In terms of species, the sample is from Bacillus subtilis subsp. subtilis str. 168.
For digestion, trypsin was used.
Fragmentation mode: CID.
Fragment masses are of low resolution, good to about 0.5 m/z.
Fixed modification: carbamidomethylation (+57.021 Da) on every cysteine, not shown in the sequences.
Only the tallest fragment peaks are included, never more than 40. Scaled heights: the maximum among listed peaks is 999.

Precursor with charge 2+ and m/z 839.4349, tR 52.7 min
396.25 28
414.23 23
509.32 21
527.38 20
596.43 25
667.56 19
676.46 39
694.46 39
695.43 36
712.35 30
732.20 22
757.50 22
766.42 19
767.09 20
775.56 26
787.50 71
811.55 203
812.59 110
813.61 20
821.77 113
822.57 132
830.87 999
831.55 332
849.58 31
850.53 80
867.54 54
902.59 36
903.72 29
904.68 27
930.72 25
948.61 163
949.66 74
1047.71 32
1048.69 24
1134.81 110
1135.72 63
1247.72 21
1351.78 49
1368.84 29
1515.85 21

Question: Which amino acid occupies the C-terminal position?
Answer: K, that is, lysine.

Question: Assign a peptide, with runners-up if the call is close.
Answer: QSQSLSVHPYQIYK (99%)

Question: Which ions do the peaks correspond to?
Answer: 830.87 precursor-H2O++ | 811.55 y6 | 948.61 y7 | 1134.81 y9 | 812.59 y6 iso1 | 850.53 b8-NH3 | 949.66 y7 iso1 | 1135.72 y9 iso1 | 867.54 b8 | 1351.78 b12-NH3 | 1047.71 y8 | 849.58 b8-H2O | 712.35 b7-H2O | 1368.84 b12 | 775.56 y13++ | 1048.69 y8 iso1 | 414.23 b4-NH3 | 732.20 y12++ | 1247.72 y10 | 527.38 b5-NH3

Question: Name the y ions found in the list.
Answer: y6, y7, y8, y9, y10, y12 and y13.

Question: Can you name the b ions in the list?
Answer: b8 and b12.

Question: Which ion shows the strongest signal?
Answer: The ion precursor-H2O++ gives the peak at m/z 830.87; it corresponds to the whole peptide after loss of water.

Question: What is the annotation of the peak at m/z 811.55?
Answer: At m/z 811.55: y6, corresponding to the last 6 residues (PYQIYK), charge 1+.